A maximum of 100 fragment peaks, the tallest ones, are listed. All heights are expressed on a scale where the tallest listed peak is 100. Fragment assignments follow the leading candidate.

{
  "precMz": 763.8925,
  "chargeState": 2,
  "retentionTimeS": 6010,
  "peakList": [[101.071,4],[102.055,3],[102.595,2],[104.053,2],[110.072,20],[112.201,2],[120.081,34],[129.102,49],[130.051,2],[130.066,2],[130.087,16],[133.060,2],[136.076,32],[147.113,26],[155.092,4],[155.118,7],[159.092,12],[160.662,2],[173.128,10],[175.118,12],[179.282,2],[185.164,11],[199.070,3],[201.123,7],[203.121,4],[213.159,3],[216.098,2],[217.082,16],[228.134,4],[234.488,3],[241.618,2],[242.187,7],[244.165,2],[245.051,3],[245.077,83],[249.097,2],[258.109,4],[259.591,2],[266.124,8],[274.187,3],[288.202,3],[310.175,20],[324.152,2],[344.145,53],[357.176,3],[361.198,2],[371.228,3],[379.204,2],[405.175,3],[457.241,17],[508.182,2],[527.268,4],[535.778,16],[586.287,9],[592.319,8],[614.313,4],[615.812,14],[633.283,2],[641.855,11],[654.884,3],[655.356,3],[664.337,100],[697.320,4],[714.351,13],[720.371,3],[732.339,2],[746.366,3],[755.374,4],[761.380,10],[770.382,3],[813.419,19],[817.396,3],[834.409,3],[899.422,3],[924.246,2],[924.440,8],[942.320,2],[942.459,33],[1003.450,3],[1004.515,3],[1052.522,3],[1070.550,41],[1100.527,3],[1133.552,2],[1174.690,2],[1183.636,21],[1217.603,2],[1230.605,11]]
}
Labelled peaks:
147.113	y1 +K
310.175	y2 +Y
457.241	y3 +F
586.287	y4 +E
714.351	y5 +Q
813.419	y6 +V
942.459	y7 +E
1183.636	y9 +IK
592.319	y9++
641.855	y10++ +V
245.077	b2 +DE
344.145	b3 +V
1070.550	b9
535.778	b9++
1217.603	b10 +F
129.102	y1-H2O
130.087	y1-NH3
697.320	y5-NH3
924.440	y7-H2O
1052.522	b9-H2O
527.268	b9-NH3++
217.082	a2
755.374	parent-NH3++
185.164	int VI-CO
213.159	int VI
228.134	int VQ
242.187	int IK
258.109	int QE
357.176	int EVQ
371.228	int IKE
405.175	int QEF
101.071	immonium Q
102.055	immonium E
120.081	immonium F
136.076	immonium Y
Potential peptides:
1. DEVIKEVQEFYK [0.99]
Chemical formula: C70H107N15O23; Intensity explained: 65%; Backbone bonds with an ion: 9 of 11; Protein: CD9 antigen (CD9, P21926); Organism: Homo sapiens

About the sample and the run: Origin (species): Homo sapiens. The sample: material: tumor tissue; clinical group: adamantinomatous craniopharyngioma. Digested with trypsin. Acquired on Q Exactive Plus with HCD.